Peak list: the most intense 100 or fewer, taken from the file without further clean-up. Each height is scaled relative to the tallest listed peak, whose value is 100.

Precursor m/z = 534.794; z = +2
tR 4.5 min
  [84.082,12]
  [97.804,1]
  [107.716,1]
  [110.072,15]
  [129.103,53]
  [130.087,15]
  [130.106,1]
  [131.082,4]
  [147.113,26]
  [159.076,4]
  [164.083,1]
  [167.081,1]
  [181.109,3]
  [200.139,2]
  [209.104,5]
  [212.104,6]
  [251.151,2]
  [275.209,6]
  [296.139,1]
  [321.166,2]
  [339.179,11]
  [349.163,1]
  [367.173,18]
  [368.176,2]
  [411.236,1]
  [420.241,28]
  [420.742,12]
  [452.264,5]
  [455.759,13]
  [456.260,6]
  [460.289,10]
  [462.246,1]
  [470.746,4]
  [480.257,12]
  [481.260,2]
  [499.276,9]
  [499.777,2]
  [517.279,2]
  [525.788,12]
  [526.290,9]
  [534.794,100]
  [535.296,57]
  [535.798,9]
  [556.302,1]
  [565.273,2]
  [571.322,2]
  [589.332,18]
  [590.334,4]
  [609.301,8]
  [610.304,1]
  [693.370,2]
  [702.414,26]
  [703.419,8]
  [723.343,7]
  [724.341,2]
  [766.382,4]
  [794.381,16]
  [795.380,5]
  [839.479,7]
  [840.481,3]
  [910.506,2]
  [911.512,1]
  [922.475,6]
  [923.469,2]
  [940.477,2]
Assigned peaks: 147.113 y1 +K, 275.209 y2 +K, 460.289 y5 +GGA, 589.332 y6 +E, 702.414 y7 +L, 839.479 y8 +H, 420.241 y8^2, 910.506 y9 +A, 455.759 y9^2, 499.276 y10^2 +S, 159.076 b2 +AS, 367.173 b4 +AH, 480.257 b5 +L, 609.301 b6 +E, 723.343 b8 +GG, 794.381 b9 +A, 922.475 b10 +K, 129.103 y1-H2O, 130.087 y1-NH3, 571.322 y6-H2O, 411.236 y8-H2O^2, 212.104 b3-H2O, 349.163 b4-H2O, 462.246 b5-H2O, 131.082 a2, 339.179 a4, 452.264 a5, 766.382 a9, 525.788 parent-H2O^2, 534.794 parent^2, 181.109 int AH-CO, 200.139 int AK, 209.104 int AH, 251.151 int HL, 296.139 int SAH, 84.082 Imm-K-NH3, 110.072 Imm-H, 130.106 y1-H2O iso1, 368.176 b4 iso1, 420.742 y8^2 iso1, 456.260 y9^2 iso1, 481.260 b5 iso1, 499.777 y10^2 iso1, 526.290 parent-H2O^2 iso1, 535.296 parent^2 iso1, 535.798 parent^2 iso2, 590.334 y6 iso1, 610.304 b6 iso1, 703.419 y7 iso1, 724.341 b8 iso1, 795.380 b9 iso1, 840.481 y8 iso1, 911.512 y9 iso1
Proposed sequence: ASAHLEGGAKK 99%
Mods: none
Monoisotopic mass: 1067.5724 Da
Explained intensity: 97%
Bonds covered: 9 of 10
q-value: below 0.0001
Taxon: Nasonia vitripennis

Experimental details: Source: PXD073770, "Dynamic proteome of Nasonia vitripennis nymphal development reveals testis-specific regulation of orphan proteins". Taxon: Nasonia vitripennis. Digested with trypsin. Mass spectrometer: Q Exactive HF.